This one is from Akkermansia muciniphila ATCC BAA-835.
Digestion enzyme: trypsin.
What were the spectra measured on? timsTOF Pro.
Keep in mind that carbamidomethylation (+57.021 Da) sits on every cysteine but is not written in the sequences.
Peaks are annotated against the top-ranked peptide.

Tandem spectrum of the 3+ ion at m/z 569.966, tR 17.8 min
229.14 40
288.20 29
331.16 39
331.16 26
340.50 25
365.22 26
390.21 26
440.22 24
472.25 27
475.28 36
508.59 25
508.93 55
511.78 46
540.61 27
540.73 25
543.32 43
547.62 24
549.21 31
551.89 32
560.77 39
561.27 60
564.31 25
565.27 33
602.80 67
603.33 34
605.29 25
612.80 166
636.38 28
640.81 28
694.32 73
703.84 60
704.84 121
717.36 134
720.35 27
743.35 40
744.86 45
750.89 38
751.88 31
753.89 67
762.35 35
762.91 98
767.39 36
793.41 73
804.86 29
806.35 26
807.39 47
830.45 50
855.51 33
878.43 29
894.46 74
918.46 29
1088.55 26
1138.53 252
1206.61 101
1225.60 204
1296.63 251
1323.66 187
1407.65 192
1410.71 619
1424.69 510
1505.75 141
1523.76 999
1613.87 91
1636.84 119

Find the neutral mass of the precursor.
1706.876 Da [(m/z − 1.00728) × 3].

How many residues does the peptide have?
It contains 14 residues.

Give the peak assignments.
288.20 [y2] | 508.59 [y12 3+] | 603.33 [y4] | 703.84 [y11-H2O 2+] | 717.36 [y5] | 767.39 [b13 2+] | 830.45 [y6] | 878.43 [b8] | 1088.55 [y8] | 1225.60 [y9] | 1296.63 [y10] | 1407.65 [y11-NH3] | 1424.69 [y11] | 1505.75 [y12-H2O] | 1523.76 [y12] | 1636.84 [y13]

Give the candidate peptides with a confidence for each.
ALVQAHEELNEWIR, probability 0.99